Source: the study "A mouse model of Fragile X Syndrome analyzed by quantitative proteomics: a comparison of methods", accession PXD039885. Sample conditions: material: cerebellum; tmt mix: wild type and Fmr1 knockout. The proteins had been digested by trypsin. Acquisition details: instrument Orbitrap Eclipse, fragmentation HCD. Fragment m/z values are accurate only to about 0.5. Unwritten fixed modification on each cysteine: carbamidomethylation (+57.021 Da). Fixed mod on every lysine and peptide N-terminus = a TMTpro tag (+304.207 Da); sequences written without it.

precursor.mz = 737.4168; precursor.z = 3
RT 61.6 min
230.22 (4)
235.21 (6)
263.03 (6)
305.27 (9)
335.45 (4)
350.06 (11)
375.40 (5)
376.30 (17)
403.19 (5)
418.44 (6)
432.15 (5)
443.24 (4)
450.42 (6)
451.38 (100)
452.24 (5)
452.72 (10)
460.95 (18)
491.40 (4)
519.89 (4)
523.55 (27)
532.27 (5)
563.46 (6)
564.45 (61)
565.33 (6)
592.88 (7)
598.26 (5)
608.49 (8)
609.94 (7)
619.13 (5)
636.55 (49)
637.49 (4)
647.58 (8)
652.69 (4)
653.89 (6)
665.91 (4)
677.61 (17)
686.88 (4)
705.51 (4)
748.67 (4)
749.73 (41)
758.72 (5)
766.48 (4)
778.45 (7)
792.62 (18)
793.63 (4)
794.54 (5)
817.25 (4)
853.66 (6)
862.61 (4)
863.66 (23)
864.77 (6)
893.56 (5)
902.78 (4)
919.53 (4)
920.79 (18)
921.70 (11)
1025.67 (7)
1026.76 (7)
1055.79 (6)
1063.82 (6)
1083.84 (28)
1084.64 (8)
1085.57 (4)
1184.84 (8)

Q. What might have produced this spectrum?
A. AFLINGYTSM(ox)DLLK (confidence 99%)

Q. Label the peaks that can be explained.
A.
376.30  b1
451.38  y1
452.24  y1 isotope
460.95  b6(2+)
523.55  b2
564.45  y2 or y7(2+)
608.49  a3
636.55  b3 or b9(2+)
677.61  y3
749.73  b4
792.62  y4
793.63  y4 isotope
863.66  b5
864.77  b5 isotope
920.79  b6
921.70  b6 isotope
1026.76  y6
1083.84  b7
1084.64  b7 isotope
1184.84  b8

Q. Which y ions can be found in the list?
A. y1, y3, y4 and y6.

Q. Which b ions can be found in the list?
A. b1, b2, b4, b5, b6, b7 and b8.

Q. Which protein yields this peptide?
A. Ankyrin repeat and sterile alpha motif domain-containing protein 1B (Anks1b, Q8BIZ1), residues 903 to 916.

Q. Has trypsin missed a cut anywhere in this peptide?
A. None present.